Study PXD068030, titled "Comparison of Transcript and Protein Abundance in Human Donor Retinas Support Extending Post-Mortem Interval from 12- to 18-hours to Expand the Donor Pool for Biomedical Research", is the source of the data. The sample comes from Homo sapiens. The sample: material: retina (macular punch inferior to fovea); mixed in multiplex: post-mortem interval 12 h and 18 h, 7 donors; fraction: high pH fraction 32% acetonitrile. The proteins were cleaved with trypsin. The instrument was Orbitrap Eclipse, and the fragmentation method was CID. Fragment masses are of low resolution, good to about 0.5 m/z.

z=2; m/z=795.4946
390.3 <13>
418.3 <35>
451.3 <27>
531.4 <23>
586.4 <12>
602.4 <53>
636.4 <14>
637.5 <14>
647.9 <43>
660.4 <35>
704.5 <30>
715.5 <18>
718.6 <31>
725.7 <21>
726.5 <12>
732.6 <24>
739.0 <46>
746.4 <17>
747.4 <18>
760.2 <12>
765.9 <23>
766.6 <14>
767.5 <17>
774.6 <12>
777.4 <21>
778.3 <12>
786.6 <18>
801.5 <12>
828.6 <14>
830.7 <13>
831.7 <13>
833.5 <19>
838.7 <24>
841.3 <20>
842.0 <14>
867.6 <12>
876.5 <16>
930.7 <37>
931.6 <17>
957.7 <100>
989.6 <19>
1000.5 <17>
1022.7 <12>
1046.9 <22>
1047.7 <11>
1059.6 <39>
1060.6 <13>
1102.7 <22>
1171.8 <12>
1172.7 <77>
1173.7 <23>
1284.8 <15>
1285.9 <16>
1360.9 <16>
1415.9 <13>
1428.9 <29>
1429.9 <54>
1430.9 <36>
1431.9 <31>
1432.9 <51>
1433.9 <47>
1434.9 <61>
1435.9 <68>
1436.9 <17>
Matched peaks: 390.3 -> a1, 418.3 -> b1, 531.4 -> b2, 660.4 -> b3, 786.6 -> precursor-18^2, 801.5 -> y7, 876.5 -> b5, 930.7 -> y8, 931.6 -> y8 M+1, 989.6 -> b6, 1059.6 -> y9, 1060.6 -> y9 M+1, 1102.7 -> b7, 1172.7 -> y10, 1173.7 -> y10 M+1, 1284.8 -> b9-18, 1415.9 -> b10
Best match: (tmtpro)-LLEESLLSLIR (almost certain)
Modifications: a TMTpro tag on the N-terminus
Formula: C66[13C]7H129N15[15N]2O21
Intensity explained: 26%
Bonds covered: 8 of 10
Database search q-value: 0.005
Organism: Homo sapiens
Neutral mass: 1588.975 Da
Order not fixed by the main ion series: S8-I10